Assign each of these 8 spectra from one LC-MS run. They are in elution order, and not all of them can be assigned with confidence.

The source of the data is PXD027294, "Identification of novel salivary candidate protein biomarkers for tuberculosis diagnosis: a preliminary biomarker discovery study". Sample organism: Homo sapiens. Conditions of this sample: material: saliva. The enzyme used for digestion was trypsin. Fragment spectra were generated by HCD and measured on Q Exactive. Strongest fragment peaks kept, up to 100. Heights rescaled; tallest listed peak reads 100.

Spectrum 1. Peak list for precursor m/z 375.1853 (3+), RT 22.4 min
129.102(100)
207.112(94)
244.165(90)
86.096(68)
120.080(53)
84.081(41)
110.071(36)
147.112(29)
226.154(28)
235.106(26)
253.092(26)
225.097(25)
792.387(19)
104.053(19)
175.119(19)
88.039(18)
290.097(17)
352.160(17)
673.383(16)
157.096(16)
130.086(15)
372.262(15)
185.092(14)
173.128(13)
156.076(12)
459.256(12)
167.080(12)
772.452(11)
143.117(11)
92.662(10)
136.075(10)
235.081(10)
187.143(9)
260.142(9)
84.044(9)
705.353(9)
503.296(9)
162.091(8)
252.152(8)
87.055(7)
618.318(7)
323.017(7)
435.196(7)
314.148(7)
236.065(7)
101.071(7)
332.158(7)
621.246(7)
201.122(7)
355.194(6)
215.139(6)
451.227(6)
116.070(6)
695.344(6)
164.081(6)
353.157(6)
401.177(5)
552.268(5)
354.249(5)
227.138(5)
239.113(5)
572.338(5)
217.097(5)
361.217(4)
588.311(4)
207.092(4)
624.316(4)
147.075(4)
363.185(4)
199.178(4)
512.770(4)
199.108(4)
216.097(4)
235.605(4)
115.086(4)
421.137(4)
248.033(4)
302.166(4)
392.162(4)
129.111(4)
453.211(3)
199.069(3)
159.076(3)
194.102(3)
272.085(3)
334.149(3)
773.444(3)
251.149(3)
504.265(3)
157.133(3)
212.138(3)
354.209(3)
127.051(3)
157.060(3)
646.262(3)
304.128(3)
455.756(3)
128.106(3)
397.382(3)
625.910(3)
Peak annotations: 147.112: y1; 244.165: y2; 372.262: y3; 503.296: y4; 252.152: y4++; 618.318: y5; 705.353: y6; 792.387: y7; 185.092: b2; 332.158: b3; 621.246: b6; 129.102: y1-H2O; 130.086: y1-NH3; 226.154: y2-H2O; 227.138: y2-NH3; 354.249: y3-H2O; 167.080: b2-H2O; 314.148: b3-H2O; 401.177: b4-H2O; 157.096: a2; 272.085: int. SSD-H2O; 290.097: int. SSD; 421.137: int. SSDM; 84.081: Imm-K-NH3; 88.039: Imm-D; 104.053: Imm-M; 120.080: Imm-F
Peptide call: PSFSSDMKPK
Confidence: 0.99
Not ruled out: n/a
Molecular formula: C49H78N12O16S
Matched intensity: 45%

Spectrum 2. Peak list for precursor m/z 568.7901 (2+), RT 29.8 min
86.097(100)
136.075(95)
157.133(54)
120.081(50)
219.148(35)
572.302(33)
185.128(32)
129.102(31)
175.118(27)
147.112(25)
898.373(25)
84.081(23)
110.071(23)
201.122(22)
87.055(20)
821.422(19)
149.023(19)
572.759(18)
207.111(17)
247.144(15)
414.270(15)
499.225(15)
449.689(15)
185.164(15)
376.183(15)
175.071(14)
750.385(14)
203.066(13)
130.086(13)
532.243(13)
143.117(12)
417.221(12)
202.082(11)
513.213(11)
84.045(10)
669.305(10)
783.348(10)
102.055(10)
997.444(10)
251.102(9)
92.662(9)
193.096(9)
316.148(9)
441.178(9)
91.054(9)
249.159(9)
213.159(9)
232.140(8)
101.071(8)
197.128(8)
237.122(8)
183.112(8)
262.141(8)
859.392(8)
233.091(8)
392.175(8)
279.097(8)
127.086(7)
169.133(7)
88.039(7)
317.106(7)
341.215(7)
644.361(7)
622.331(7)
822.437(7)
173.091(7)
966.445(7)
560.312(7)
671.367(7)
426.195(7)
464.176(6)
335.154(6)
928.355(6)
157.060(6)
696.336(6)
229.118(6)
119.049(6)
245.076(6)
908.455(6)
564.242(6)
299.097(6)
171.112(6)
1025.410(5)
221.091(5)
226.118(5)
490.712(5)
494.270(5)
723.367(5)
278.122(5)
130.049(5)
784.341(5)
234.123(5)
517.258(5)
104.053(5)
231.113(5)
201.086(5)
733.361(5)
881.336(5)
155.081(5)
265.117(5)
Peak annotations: 175.118: y1; 494.270: y4; 622.331: y5; 750.385: y6; 821.422: y7; 203.066: b2; 316.148: b3; 733.361: y6-NH3; 175.071: a2; 84.045: Imm-Q-NH3; 86.097: Imm-L/I; 88.039: Imm-D; 101.071: Imm-Q; 136.075: Imm-Y
Peptide call: SDLAQQYGVR
Confidence: 0.85
Not ruled out: other (confidence 0.15)
Molecular formula: C48H77N15O17
Matched intensity: 25%

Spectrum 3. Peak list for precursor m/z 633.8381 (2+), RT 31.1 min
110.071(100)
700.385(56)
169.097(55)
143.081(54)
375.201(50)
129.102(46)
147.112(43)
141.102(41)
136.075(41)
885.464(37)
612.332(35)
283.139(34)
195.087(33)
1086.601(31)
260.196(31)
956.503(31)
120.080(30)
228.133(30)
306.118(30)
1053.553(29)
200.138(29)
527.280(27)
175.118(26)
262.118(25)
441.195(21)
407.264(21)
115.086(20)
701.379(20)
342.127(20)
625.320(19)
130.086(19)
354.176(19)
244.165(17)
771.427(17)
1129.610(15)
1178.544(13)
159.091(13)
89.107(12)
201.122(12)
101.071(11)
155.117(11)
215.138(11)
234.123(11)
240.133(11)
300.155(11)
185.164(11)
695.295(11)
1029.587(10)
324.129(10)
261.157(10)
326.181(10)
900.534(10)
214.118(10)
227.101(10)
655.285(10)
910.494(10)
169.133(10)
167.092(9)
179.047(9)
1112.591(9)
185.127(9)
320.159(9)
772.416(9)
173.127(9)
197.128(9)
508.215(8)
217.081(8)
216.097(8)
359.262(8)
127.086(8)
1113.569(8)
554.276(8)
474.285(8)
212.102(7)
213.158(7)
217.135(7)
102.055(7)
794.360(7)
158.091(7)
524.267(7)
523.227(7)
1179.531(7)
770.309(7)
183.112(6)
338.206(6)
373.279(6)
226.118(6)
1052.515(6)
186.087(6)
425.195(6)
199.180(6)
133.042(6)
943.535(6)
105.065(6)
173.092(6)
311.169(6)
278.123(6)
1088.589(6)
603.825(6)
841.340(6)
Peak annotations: 175.118: y1; 474.285: y3; 943.535: y7; 1129.610: y9; 195.087: b2; 324.129: b3; 523.227: b5; 262.118: b5++; 158.091: y1-NH3; 1112.591: y9-NH3; 306.118: b3-H2O; 167.092: a2; 625.320: parent-NH3++; 101.071: Imm-Q; 102.055: Imm-E; 110.071: Imm-H; 159.091: Imm-W
Peptide call: HGEAQVK[Carbamyl]IWR
Confidence: 0.55
Not ruled out: other (confidence 0.45)

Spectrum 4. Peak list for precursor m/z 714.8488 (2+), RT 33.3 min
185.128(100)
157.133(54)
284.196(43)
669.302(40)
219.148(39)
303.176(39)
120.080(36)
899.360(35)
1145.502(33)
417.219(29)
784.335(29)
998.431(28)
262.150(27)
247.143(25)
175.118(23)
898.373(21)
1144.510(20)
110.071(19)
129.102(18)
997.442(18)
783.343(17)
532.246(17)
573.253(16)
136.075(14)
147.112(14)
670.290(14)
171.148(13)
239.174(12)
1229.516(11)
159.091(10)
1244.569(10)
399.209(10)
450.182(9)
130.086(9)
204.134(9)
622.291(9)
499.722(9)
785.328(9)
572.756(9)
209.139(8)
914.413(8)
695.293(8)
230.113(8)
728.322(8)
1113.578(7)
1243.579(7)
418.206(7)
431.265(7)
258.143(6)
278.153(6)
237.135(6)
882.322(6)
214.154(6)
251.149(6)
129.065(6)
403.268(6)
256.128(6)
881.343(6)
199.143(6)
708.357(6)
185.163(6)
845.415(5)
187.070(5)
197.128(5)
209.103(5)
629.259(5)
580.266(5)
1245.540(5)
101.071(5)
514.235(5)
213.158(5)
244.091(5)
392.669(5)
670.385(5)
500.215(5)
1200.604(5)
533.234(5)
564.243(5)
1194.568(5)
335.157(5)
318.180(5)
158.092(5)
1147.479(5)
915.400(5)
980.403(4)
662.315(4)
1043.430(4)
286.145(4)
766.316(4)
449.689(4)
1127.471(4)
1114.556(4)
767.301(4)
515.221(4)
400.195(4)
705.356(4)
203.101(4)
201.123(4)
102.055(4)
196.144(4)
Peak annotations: 175.118: y1; 303.176: y2; 417.219: y3; 532.246: y4; 669.302: y5; 784.335: y6; 392.669: y6++; 899.360: y7; 450.182: y7++; 998.431: y8; 499.722: y8++; 1145.502: y9; 573.253: y9++; 1244.569: y10; 185.128: b2; 284.196: b3; 431.265: b4; 158.092: y1-NH3; 399.209: y3-H2O; 400.195: y3-NH3; 514.235: y4-H2O; 515.221: y4-NH3; 766.316: y6-H2O; 767.301: y6-NH3; 881.343: y7-H2O; 882.322: y7-NH3; 1127.471: y9-H2O; 564.243: y9-H2O++; 157.133: a2; 403.268: a4; 185.163: int. LV-CO; 213.158: int. LV; 219.148: int. VF-CO; 247.143: int. VF; 101.071: Imm-Q; 110.071: Imm-H; 120.080: Imm-F
Peptide call: ALVFVDN[Deamidated]HDNQR
Confidence: 0.95
Not ruled out: n/a
Molecular formula: C61H93N19O21
Matched intensity: 59%

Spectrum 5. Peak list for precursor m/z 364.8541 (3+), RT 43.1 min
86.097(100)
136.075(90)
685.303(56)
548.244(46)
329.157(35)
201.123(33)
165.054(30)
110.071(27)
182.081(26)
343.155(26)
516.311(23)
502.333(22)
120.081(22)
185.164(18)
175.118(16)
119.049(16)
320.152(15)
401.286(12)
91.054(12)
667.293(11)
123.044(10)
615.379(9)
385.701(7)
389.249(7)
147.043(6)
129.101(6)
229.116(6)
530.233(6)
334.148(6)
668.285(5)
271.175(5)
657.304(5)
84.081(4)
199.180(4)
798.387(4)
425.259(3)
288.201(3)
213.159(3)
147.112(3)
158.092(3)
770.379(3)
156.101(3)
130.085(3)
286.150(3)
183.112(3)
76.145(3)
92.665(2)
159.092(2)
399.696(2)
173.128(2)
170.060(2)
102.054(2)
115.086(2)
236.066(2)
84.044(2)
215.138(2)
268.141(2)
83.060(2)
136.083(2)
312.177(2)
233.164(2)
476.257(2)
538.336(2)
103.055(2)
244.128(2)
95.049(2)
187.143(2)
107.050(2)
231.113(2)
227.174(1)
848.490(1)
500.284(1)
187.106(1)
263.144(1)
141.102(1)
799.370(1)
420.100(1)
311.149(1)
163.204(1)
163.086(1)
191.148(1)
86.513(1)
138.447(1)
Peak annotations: 182.081: y1; 286.150: b2; 548.244: b4; 685.303: b5; 343.155: b5++; 798.387: b6; 399.696: b6++; 268.141: b2-H2O; 530.233: b4-H2O; 667.293: b5-H2O; 334.148: b5-H2O++; 102.054: a1; 657.304: a5; 199.180: int. IL-CO; 227.174: int. IL; 84.044: Imm-E-H2O; 86.097: Imm-L/I; 110.071: Imm-H; 120.081: Imm-F; 136.075: Imm-Y
Peptide call: ERFDHILY
Confidence: 0.98
Not ruled out: n/a
Molecular formula: C51H73N13O14
Matched intensity: 54%

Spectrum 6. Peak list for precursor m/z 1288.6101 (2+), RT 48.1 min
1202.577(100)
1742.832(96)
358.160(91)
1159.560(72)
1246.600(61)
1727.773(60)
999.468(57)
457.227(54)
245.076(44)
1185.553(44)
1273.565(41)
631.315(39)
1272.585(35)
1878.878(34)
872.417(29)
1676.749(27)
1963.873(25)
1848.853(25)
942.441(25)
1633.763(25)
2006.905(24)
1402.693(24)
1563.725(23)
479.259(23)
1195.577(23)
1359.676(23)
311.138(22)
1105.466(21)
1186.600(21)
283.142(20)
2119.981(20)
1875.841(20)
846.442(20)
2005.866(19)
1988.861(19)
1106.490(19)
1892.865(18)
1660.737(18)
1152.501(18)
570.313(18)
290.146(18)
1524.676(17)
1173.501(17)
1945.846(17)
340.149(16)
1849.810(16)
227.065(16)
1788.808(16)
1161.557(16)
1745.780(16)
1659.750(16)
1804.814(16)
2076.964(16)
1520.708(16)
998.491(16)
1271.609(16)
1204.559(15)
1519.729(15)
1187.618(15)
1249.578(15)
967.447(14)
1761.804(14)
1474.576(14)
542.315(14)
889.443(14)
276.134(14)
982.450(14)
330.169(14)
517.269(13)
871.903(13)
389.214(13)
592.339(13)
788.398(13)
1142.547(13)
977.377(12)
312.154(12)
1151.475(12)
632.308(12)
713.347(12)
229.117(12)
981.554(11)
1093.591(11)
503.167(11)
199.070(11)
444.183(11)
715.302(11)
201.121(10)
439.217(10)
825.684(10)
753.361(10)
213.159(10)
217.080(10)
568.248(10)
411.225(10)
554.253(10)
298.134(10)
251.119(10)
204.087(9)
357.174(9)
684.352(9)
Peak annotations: 290.146: y2; 389.214: y3; 517.269: y4; 632.308: y5; 788.398: y6; 889.443: y7; 1202.577: y10; 1402.693: y12; 1676.749: y14; 1804.814: y15; 2005.866: y17; 245.076: b2; 358.160: b3; 457.227: b4; 570.313: b5; 684.352: b6; 1173.501: b10; 872.417: y7-NH3; 1185.553: y10-NH3; 1271.609: y11-H2O; 1272.585: y11-NH3; 1659.750: y14-NH3; 1988.861: y17-NH3; 227.065: b2-H2O; 340.149: b3-H2O; 439.217: b4-H2O; 217.080: a2; 330.169: a3; 542.315: a5; 444.183: int. NSQN
Peptide call: EDIVLNSQNC[Carbamidomethyl]ISPSETRN[Deamidated]QVDR via the M+1 peak
Confidence: 0.80
Not ruled out: EDIVLNSQNC[Carbamidomethyl]ISPSETRNQ[Deamidated]VDR via the M+1 peak (confidence 0.05)

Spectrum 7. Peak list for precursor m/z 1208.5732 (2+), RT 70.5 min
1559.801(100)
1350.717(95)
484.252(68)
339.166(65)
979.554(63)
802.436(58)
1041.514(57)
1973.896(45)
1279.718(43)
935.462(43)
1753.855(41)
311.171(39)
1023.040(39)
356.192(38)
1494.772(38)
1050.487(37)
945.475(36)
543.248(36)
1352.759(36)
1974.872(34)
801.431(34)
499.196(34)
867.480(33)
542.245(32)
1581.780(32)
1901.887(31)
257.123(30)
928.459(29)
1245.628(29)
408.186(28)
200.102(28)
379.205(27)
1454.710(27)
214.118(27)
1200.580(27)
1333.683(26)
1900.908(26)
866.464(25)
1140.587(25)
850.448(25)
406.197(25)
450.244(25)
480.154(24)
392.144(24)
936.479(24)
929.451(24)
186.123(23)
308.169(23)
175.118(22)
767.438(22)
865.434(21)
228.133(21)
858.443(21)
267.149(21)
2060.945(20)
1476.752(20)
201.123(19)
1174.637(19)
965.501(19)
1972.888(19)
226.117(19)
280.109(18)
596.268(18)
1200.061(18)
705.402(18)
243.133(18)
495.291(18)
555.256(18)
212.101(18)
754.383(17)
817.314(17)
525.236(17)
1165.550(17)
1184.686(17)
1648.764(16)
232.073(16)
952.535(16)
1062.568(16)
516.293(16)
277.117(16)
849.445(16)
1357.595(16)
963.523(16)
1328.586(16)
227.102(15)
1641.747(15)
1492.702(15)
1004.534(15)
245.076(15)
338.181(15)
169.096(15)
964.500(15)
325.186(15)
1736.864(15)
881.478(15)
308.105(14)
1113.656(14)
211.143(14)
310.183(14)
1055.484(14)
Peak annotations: 484.252: y5; 767.438: y8; 881.478: y9; 1041.514: y10; 1140.587: y11; 1350.717: y13; 1494.772: y15; 1581.780: y16; 1753.855: y18; 1900.908: y19; 2060.945: y20; 200.102: b2; 257.123: b3; 356.192: b4; 1333.683: y13-NH3; 1476.752: y15-H2O; 338.181: b4-H2O; 339.166: b4-NH3; 499.196: b5-NH3; 817.314: b8-H2O; 1357.595: b14-H2O; 1055.484: b21-NH3++; 1200.061: parent-NH3++; 228.133: int. AGV; 308.169: int. IHG; 379.205: int. HGIA; 480.154: int. C[Carbamidomethyl]FGD
Peptide call: QAGVC[Carbamidomethyl]FGDSGSPLVC[Carbamidomethyl]NGLIHGIAS
Confidence: 0.99
Not ruled out: n/a
Molecular formula: C102H162N30O34S2
Matched intensity: 32%

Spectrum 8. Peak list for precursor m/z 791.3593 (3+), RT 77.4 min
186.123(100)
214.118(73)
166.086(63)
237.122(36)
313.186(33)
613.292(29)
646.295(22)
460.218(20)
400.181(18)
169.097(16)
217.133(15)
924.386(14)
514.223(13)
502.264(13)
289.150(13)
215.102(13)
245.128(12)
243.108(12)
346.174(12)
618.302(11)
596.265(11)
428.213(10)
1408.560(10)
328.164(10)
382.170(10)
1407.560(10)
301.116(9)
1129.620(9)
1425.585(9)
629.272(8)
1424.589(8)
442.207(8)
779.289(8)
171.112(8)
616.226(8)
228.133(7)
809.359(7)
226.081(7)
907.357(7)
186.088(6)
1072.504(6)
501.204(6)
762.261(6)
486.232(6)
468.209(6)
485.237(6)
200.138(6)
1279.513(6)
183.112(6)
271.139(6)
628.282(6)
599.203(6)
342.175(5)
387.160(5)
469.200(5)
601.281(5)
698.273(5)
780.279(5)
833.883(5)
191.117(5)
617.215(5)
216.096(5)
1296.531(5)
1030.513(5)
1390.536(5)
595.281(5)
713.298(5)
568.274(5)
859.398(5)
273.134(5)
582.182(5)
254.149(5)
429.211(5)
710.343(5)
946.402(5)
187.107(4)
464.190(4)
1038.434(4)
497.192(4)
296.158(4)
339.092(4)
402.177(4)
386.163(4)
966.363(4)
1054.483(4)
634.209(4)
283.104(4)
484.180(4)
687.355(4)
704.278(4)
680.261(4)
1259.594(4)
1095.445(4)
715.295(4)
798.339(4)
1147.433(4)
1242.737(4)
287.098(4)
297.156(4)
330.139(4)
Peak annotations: 166.086: y1; 237.122: y2; 214.118: b2; 313.186: b3; 428.213: b4; 485.237: b5; 613.292: b6; 710.343: b7; 1072.504: b10; 296.158: b3-NH3; 468.209: b5-NH3; 595.281: b6-H2O; 596.265: b6-NH3; 1054.483: b10-H2O; 186.123: a2; 287.098: int. DNG; 328.164: int. PFT-H2O; 330.139: int. SNQ; 342.175: int. NQV; 346.174: int. PFT; 387.160: int. GSNQ; 400.181: int. VDGQ; 402.177: int. TNW; 429.211: int. SNQV; 460.218: int. PFTN; 464.190: int. NWY; 646.295: int. PFTNW; 809.359: int. PFTNWY
Peptide call: NVVDGQPFTNWYDNGSNQVAF
Confidence: 0.90
Not ruled out: n/a
Molecular formula: C106H146N28O35
Matched intensity: 51%